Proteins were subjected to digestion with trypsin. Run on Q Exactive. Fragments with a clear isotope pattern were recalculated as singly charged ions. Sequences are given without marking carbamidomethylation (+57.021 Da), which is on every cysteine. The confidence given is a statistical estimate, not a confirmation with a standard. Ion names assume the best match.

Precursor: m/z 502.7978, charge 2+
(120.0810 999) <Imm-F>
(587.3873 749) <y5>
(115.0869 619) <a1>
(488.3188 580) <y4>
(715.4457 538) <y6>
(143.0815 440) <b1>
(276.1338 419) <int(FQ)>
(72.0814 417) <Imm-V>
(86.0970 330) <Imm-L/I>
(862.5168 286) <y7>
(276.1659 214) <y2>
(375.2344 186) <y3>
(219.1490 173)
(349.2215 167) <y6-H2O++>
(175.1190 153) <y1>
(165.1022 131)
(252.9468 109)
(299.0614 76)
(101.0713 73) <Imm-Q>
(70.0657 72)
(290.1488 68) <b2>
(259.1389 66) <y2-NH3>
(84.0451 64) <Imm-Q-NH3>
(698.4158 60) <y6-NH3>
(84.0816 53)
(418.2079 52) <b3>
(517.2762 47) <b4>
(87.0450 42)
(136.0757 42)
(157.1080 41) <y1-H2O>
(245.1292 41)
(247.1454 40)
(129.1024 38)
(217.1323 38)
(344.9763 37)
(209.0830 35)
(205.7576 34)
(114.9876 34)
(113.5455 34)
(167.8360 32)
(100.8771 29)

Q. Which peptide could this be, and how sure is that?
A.
1. [Carbamyl]-VFQVLVTR, probability 90%

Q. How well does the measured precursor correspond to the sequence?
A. Calculated m/z: 502.7980; error: -0.4 ppm.

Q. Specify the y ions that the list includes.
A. y1, y2, y3, y4, y5, y6 and y7.

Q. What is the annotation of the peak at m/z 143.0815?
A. Assignment for m/z 143.0815: b1, i.e. the first residue (V), charge 1+.